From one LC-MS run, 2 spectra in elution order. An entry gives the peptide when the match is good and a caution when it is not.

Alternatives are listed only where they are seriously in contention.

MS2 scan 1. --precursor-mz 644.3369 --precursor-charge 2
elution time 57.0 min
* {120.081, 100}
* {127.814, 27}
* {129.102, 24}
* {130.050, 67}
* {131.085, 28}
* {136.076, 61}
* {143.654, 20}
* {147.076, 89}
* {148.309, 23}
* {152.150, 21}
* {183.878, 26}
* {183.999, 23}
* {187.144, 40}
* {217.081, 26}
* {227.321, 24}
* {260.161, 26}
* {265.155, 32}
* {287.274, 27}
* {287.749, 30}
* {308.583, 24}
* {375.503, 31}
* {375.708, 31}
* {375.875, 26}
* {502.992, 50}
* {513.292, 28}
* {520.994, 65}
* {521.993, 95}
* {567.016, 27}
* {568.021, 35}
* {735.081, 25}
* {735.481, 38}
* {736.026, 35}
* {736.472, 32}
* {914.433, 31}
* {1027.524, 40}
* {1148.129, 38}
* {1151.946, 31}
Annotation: none made
Rank 1: not identified
Precursor neutral mass: 1286.659 Da

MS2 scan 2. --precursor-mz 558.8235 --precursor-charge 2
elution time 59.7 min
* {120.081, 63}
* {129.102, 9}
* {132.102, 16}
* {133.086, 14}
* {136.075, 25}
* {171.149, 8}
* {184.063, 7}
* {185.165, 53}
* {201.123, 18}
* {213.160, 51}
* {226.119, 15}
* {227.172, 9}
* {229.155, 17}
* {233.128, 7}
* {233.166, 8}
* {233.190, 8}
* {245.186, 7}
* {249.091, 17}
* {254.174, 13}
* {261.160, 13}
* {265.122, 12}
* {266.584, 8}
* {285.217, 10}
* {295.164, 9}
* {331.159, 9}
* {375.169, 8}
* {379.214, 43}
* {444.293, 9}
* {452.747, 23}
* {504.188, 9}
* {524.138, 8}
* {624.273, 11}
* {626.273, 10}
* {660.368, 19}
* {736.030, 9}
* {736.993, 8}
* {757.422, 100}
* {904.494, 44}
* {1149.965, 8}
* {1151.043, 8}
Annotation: none made
Rank 1: none found
Precursor neutral mass: 1115.632 Da

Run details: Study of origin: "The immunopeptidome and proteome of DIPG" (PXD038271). Source organism: Homo sapiens. Immunopeptidomics of patient-derived diffuse intrinsic pontine glioma (DIPG) cell lines to find HLA class I-presented peptide targets for immunotherapy. Four HLA-A*02:01-positive cell lines were lysed and HLA complexes captured sequentially, first with the anti-HLA-A2 antibody BB7.2, then with the pan class I antibody W6/32, giving one run per antibody per line. Undigested sample; no protease applied. Fragmentation used: HCD.